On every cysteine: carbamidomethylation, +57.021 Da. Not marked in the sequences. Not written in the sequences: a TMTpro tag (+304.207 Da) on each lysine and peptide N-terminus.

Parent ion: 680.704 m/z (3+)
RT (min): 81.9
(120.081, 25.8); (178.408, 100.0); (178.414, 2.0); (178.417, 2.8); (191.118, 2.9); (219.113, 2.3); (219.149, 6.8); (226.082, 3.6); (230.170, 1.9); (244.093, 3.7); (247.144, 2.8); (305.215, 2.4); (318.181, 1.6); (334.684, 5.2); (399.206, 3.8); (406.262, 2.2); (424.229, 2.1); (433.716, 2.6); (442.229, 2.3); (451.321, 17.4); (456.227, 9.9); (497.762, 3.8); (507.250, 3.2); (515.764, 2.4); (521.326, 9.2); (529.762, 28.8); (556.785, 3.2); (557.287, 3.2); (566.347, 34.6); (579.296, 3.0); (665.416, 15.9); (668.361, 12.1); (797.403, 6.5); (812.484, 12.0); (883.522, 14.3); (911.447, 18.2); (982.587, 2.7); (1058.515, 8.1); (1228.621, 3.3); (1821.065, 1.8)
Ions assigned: 566.35 [y2]; 120.08 [Imm-F]; 911.45 [b5]; 451.32 [y1]; 665.42 [y3]; 883.52 [y5]; 668.36 [b3]; 812.48 [y4]; 1058.52 [b6]; 219.15 [FV-CO internal]; 797.40 [b4]; 244.09 [EN internal]; 226.08 [EN-H2O internal]; 1228.62 [b8]; 191.12 [AF-CO internal]; 247.14 [FV internal]; 982.59 [y6]; 305.22 [tag ion]; 219.11 [AF internal]; 406.26 [b1]; 318.18 [FVA internal]
Peptide matches:
1. TVM[+31.9898]ENFVAFVDK | 90%
Elemental formula: C80[13C]14H148N16[15N]4O27S
Theoretical neutral mass: 2039.0895 Da
Share of listed intensity explained: 51%
Backbone bonds with an ion: 10 of 11
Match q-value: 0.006
Source protein: Albumin (ALB, P02769)
Protein's organism: Bos taurus
Measured neutral mass: 2039.090 Da
Order not shown by the fragments: V2-M3

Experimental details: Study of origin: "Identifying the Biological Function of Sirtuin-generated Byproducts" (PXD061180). The sample was obtained from Homo sapiens. Conditions of this sample: strain: HCT116; material: cell lysate; extract: soluble fraction after 48-58 °C heat gradient; multiplexed treatments: water control, O-acetyl-ADP-ribose, ADP-ribose, nicotinamide, NAD, AMP (1 mM each). Protein cleavage by trypsin. Spectra from Orbitrap Fusion Lumos, fragmentation method HCD.